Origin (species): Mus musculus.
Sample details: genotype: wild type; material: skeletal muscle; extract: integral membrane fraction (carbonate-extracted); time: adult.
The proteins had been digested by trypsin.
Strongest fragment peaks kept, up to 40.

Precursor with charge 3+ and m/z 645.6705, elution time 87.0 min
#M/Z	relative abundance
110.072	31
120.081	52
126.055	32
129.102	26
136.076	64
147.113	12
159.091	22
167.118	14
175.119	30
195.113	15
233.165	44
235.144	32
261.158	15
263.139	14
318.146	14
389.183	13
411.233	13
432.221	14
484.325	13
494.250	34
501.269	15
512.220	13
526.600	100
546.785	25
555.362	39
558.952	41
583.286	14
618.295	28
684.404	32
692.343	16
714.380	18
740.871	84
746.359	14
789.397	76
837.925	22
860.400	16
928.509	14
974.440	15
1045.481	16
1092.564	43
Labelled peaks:
175.119  y1
484.325  y4
555.362  y5
684.404  y6
411.233  y7++
1092.564  y9
546.785  y9++
692.343  y12++
740.871  y13++
789.397  y14++
526.600  y14+++
837.925  y15++
558.952  y15+++
261.158  b2
233.165  a2
167.118  internal PP-CO
195.113  internal PP
318.146  internal PGY
389.183  internal PGYA
583.286  internal PPPGYA
110.072  immonium H
120.081  immonium F
136.076  immonium Y
Hits:
#1 FLPPPGYAPC[Propionamide]HEAVLPR (0.75)
Measured neutral mass: 1933.990 Da